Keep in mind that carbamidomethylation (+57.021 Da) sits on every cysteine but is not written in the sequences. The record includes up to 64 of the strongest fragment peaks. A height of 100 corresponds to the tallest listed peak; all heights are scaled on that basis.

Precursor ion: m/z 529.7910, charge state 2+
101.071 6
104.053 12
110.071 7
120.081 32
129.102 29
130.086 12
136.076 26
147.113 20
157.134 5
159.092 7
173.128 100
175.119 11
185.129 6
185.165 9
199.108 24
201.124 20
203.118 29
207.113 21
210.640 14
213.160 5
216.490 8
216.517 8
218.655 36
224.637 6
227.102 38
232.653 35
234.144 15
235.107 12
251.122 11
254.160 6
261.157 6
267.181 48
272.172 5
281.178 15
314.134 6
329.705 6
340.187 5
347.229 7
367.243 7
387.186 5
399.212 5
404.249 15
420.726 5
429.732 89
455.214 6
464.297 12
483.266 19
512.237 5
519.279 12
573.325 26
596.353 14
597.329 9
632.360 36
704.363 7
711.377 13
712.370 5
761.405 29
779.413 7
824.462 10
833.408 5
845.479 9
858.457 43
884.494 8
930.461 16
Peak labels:
129.10  y1-H2O+
130.09  y1-NH3+
147.11  y1+
173.13  a2+
201.12  b2+
234.14  y2+
340.19  int. LPE
347.23  y3+
404.25  y4+
420.73  y8-H2O++
429.73  y8++
455.21  int. PEID
512.24  int. PEIDG
519.28  y5+
632.36  y6+
761.41  y7+
858.46  y8+
Peptide call: SLPEIDGLSK (prob. 0.99)
Precursor mass error: +1.8 ppm
Backbone bonds with an ion: 8 of 9
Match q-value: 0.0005
Residues whose order the peaks leave open: S1-L2
Probable co-eluting peptide: LPRPPPPEMPESLK, 3+, precursor 529.96. Ions: b3+ 367.24, b4+ 464.30, y5+ 573.33, y6+ 704.36, y7+ 833.41, b8+ 884.49, y8+ 930.46

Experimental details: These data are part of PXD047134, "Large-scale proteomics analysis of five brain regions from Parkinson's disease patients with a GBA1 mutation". The specimen is from Homo sapiens. The proteins had been digested by trypsin. Spectra were acquired by HCD fragmentation; the instrument was Q Exactive HF.